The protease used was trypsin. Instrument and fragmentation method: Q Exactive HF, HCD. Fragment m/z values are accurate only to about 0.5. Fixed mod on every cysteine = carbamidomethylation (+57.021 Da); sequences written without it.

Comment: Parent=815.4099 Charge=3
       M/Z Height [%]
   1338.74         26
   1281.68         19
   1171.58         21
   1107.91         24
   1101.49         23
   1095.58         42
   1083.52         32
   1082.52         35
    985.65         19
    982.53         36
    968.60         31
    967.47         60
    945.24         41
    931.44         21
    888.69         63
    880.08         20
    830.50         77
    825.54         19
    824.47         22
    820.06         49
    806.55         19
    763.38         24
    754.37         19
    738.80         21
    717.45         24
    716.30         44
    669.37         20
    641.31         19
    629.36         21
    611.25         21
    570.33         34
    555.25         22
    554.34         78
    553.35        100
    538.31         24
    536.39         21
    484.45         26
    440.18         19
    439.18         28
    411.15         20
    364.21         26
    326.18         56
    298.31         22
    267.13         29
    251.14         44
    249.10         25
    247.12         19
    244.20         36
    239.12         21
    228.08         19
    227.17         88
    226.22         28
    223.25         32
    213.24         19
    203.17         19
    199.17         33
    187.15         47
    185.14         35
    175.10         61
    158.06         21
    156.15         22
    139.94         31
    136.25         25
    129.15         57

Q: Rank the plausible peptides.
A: ETPEVLHLDEAKDHNSLNNLR
Certainty: very high

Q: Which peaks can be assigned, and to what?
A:
* 158.06 = y1-NH3
* 175.10 = y1
* 203.17 = a2
* 439.18 = b4-H2O
* 484.45 = y8 2+
* 538.31 = b5-H2O
* 611.25 = y5-H2O
* 629.36 = y5
* 641.31 = y11 2+ or a6
* 669.37 = b6
* 716.30 = y6
* 717.45 = y6 isotope
* 754.37 = y13-H2O 2+
* 763.38 = y13 2+
* 820.06 = y14 2+
* 830.50 = y7
* 888.69 = y15 2+
* 945.24 = y16 2+
* 967.47 = y8
* 968.60 = y8 isotope
* 985.65 = y17-H2O 2+
* 1082.52 = y9
* 1107.91 = y19 2+
* 1281.68 = y11